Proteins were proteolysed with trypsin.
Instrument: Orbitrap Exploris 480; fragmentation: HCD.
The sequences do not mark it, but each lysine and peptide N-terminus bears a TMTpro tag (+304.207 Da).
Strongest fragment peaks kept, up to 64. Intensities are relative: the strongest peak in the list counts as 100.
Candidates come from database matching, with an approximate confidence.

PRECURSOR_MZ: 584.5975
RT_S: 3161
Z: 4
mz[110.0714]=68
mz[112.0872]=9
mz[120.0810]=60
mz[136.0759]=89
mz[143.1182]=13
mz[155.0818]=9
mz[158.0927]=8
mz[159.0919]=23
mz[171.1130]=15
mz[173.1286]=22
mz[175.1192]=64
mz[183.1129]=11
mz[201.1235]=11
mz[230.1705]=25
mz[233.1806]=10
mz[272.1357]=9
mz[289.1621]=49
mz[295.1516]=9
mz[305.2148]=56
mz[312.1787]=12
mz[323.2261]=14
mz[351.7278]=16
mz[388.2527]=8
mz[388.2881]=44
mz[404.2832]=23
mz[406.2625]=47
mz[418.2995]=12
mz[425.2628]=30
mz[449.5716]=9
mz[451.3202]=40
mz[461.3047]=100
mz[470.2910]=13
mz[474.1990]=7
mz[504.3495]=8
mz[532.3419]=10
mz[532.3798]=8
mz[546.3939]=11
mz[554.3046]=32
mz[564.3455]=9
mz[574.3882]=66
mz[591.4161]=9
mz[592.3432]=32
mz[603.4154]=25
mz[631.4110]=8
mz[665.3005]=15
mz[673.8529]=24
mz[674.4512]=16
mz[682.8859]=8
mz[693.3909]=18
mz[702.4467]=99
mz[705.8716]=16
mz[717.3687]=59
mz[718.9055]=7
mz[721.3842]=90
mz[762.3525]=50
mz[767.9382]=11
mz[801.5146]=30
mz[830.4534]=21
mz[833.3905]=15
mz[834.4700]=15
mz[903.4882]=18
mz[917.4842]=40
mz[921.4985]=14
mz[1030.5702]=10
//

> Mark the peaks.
{"175.12": "y(1) +R", "289.16": "y(2) +N", "665.30": "y(6)", "762.35": "y(7) +P", "833.39": "y(8) +A", "682.89": "y(10)++ +VK", "767.94": "y(12)++ +VA", "404.28": "b(1) +V", "461.30": "b(2) +G", "574.39": "b(3) +L", "702.45": "b(4) +Q", "801.51": "b(5) +V", "158.09": "y(1)-NH3", "272.14": "y(2)-NH3", "546.39": "a(3)", "674.45": "a(4)", "474.20": "int. PGFGD", "603.42": "int. AVK", "112.09": "immonium R-NH3", "120.08": "immonium F", "305.21": "cleaved tag"}

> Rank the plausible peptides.
VGLQVVAVKAPGFGDNR 99%